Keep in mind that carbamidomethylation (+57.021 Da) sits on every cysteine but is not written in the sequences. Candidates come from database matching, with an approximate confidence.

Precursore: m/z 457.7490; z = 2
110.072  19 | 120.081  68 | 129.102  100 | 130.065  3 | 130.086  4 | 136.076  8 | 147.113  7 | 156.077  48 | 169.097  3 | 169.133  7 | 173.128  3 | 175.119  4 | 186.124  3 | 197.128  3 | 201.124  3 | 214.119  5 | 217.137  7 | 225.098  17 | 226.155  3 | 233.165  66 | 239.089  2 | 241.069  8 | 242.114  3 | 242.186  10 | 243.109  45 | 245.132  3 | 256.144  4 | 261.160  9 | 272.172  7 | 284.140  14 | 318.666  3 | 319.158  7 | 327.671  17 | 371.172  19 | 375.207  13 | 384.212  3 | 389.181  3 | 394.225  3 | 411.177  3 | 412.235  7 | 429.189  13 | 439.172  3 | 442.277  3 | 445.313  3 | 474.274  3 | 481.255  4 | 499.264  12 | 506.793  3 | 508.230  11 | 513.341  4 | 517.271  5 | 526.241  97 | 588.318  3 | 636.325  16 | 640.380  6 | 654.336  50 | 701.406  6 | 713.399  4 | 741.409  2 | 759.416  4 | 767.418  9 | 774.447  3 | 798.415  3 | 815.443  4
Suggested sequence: FLKPWSH (confidence 99%)
Modifications: none
Monoisotopic mass: 913.4810 Da
Error: +2.6 ppm
Explained intensity: 71%
Cleavages seen: 6 of 6
Protein's organism: Homo sapiens
Neutral mass: 913.483 Da
Order not fixed by the main ion series: none
Peak annotations: Imm-H (110.072), Imm-F (120.081), y1 (156.077), y2-H2O (225.098), int(KP) (226.155), a2 (233.165), int(LK) (242.186), y2 (243.109), int(PW-CO) (256.144), b2 (261.160), int(PW) (284.140), y5-H2O++ (318.666), y5-NH3++ (319.158), y5++ (327.671), int(PWS) (371.172), y6-H2O++ (375.207), y6++ (384.212), y3-H2O (411.177), int(KPW) (412.235), y3 (429.189), int(KPWS) (499.264), y4-H2O (508.230), y4 (526.241), y5-H2O (636.325), y5 (654.336), b6-H2O (741.409), b6 (759.416), y6 (767.418)

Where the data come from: The biological material was derived from Homo sapiens. Which fragmentation method? HCD.